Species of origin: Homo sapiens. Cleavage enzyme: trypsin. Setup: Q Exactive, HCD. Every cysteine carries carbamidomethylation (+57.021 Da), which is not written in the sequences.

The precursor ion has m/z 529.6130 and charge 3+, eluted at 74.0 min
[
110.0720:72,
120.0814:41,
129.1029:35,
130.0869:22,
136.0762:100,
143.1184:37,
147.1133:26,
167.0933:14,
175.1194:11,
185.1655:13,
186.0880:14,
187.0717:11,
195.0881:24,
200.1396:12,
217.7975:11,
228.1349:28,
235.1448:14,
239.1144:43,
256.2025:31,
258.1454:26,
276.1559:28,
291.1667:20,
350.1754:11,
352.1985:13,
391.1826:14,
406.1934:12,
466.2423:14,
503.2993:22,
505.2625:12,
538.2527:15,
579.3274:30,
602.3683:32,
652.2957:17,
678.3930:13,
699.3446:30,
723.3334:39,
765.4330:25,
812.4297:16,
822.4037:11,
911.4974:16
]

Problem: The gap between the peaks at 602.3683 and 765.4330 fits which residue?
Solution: Taking the difference yields 163.0647, in agreement with tyrosine (Y), residue mass 163.0633.

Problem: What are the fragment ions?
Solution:
147.1133	y1
276.1559	y2
391.1826	y3
538.2527	y4
652.2957	y5
723.3334	y6
822.4037	y7
503.2993	b3
602.3683	b4
765.4330	b5
129.1029	y1-H2O
130.0869	y1-NH3
258.1454	y2-H2O
186.0880	int AN
120.0814	F immonium
136.0762	Y immonium

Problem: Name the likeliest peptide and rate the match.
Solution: K[+114.0429]FLVYVANFDEK
Estimated confidence: secure

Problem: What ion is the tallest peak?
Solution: Ion: Y immonium. m/z: 136.0762. Corresponds to the immonium ion of tyrosine.

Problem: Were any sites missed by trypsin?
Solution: No.